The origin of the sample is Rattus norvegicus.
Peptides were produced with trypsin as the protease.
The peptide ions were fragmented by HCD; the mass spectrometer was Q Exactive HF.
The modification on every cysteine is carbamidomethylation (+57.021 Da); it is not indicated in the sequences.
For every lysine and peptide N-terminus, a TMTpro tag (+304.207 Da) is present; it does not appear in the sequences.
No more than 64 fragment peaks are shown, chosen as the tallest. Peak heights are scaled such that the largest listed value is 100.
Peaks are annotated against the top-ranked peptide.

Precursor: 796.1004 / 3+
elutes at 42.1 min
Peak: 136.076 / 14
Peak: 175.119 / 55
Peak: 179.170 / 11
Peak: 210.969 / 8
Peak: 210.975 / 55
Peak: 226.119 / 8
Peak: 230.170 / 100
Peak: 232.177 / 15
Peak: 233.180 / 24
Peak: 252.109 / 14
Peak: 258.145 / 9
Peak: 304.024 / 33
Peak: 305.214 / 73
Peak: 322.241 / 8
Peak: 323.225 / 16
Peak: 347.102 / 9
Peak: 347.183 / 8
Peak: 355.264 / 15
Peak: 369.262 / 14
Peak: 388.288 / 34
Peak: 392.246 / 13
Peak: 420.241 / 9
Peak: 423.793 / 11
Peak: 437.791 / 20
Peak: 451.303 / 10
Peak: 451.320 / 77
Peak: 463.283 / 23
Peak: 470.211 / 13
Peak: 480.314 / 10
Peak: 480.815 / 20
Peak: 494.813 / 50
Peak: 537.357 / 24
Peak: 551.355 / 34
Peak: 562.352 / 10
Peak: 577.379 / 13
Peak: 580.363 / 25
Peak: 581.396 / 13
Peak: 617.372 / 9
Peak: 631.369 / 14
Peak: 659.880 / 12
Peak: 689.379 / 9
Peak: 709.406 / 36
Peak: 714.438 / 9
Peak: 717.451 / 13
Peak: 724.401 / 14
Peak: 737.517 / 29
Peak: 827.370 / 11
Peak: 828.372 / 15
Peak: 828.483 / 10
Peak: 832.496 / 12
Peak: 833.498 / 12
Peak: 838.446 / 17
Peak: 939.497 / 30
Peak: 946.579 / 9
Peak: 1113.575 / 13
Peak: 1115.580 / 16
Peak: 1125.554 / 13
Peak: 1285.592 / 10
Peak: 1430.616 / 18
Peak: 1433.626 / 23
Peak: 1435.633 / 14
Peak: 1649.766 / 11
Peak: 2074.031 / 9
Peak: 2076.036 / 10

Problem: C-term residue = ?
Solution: K = lysine.

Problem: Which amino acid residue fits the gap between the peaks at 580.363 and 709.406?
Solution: For a gap of 129.043, the match is glutamate (E), with residue mass 129.043.

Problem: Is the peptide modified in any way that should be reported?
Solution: Modifications to report: none.

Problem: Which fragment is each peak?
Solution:
451.320 → y1 +K
580.363 → y2 +E
709.406 → y3 +E
838.446 → y4 +E
939.497 → y5 +T
1125.554 → y7 +GE
1285.592 → y8 +C
1649.766 → y11 +HNL
737.517 → b1 +K
369.262 → b1^2
437.791 → b2^2 +H
494.813 → b3^2 +N
551.355 → b4^2 +L
631.369 → b5^2 +C
659.880 → b6^2 +G
724.401 → b7^2 +E
562.352 → y2-18
347.102 → int. CGE
305.214 → whole tag

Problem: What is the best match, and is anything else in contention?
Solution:
1. KHNLCGETEEEK	99%